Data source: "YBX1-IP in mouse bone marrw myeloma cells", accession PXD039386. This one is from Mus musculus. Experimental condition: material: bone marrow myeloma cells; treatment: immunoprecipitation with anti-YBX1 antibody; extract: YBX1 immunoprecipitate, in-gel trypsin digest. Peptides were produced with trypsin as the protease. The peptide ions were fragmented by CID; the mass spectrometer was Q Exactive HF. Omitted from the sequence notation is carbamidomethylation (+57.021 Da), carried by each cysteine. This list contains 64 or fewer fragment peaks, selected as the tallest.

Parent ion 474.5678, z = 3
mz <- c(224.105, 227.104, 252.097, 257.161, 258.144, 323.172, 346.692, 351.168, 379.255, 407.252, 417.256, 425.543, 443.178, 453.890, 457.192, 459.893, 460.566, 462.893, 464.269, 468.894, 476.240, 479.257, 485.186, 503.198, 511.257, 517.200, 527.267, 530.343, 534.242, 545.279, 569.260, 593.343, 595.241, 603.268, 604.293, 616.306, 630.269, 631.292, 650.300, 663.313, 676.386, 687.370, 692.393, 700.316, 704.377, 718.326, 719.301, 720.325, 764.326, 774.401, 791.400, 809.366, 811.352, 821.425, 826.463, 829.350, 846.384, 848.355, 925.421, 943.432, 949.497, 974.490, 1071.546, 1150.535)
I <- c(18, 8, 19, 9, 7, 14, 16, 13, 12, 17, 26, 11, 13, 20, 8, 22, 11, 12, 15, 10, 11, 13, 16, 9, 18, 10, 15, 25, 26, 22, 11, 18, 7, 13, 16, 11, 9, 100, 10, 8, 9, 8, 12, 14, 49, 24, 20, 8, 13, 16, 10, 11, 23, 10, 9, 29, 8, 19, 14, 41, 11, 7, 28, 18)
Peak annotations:
224.105: a3
227.104: internal-PE
252.097: b3
258.144: y2-H2O
323.172: a4
351.168: b4
443.178: internal-SPEE
468.894: parent-NH3+++
479.257: b5
485.186: internal-PEEE
527.267: y9-H2O++
534.242: y4
631.292: y5
700.316: y6-H2O
704.377: b7
718.326: y6
791.400: b8
829.350: y7-NH3
846.384: y7
925.421: y8-H2O
943.432: y8
1071.546: y9
Sequence: D(-h2o)GPVKPQSPEEEK (80%)